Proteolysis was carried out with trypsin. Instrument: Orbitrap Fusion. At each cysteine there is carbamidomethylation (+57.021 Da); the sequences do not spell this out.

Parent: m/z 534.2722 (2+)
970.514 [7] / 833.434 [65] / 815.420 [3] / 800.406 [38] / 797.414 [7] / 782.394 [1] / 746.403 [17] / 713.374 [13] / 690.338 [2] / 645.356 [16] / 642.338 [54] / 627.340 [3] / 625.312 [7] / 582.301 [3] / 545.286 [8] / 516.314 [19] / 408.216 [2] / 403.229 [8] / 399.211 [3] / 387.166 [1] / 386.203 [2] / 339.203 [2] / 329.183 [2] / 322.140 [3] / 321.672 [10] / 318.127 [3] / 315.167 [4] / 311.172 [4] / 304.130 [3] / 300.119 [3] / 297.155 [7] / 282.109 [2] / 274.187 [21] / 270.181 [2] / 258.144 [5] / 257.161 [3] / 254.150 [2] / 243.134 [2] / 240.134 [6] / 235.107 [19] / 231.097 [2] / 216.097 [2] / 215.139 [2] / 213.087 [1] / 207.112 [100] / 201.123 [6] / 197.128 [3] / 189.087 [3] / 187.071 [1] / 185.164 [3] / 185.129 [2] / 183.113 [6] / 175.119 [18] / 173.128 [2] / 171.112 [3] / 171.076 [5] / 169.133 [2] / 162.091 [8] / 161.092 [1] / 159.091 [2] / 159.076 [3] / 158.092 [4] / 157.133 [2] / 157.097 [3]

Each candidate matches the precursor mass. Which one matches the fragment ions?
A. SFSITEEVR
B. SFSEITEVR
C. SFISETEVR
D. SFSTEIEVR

D
Matched ions (b and y): 7 for A, 7 for B, 5 for C and 9 for D.

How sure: confident, 99%
Marked peaks: 158.09 [y1-NH3] | 161.09 [int ST-CO] | 171.08 [int ST-H2O] | 175.12 [y1] | 189.09 [int ST] | 207.11 [a2] | 213.09 [int TE-H2O] | 215.14 [int EI-CO] | 231.10 [int TE] | 235.11 [b2] | 243.13 [int EI] | 257.16 [y2-NH3] | 274.19 [y2] | 300.12 [int STE-H2O] | 304.13 [b3-H2O] | 318.13 [int STE] | 322.14 [b3] | 386.20 [y3-NH3] | 403.23 [y3] | 408.22 [y7-H2O^2] | 516.31 [y4] | 627.34 [y5-H2O] | 645.36 [y5] | 746.40 [y6] | 815.42 [y7-H2O] | 833.43 [y7]